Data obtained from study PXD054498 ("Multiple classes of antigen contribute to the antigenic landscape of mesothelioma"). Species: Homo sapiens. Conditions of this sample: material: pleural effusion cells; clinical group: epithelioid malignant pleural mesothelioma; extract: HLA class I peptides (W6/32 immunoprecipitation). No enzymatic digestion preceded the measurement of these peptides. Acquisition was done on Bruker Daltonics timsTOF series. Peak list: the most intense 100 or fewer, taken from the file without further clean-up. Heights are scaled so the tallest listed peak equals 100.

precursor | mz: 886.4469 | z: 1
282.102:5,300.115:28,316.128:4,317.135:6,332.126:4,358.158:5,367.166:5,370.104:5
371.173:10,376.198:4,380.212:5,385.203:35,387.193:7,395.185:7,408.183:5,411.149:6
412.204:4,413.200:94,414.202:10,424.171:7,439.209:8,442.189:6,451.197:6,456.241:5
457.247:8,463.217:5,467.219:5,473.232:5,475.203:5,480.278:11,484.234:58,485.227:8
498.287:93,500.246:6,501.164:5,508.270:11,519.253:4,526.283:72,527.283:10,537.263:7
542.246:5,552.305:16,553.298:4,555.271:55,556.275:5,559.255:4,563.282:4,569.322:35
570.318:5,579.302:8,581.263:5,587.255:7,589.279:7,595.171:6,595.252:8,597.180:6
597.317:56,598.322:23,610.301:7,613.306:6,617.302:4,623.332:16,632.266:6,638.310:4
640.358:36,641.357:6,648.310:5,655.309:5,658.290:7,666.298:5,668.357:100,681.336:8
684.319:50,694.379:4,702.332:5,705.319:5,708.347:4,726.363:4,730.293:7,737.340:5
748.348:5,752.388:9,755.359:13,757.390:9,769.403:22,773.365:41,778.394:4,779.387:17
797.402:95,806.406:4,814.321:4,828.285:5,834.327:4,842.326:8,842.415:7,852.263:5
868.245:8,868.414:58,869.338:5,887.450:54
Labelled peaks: 589.28: y(6) | 773.37: y(8) +PS | 413.20: b(4) | 526.28: b(5) +I | 597.32: b(6) +A | 668.36: b(7) +A | 797.40: b(8) +E | 456.24: y(5)-H2O | 755.36: y(8)-H2O | 508.27: b(5)-H2O | 779.39: b(8)-H2O | 385.20: a(4) | 498.29: a(5) | 569.32: a(6) | 640.36: a(7) | 769.40: a(8) | 282.10: PSD-H2O internal | 300.12: PSD internal | 484.23: PSDIA internal | 555.27: PSDIAA internal | 414.20: b(4) M+1 | 527.28: b(5) M+1 | 556.28: PSDIAA internal M+1 | 570.32: a(6) M+1 | 598.32: b(6) M+1 | 641.36: a(7) M+1
Best match: LPSDIAAEA (prob. 0.99)
Elemental formula: C38H63N9O15
Theoretical neutral mass: 885.4444 Da
Precursor error: -5.3 ppm
Cleavages seen: 7 of 8
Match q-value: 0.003
Source protein: ATP-dependent RNA helicase DDX24 (DDX24, Q9GZR7)
Position in protein: 309-317
Measured neutral mass: 885.440 Da
Order taken from the database: P2-S3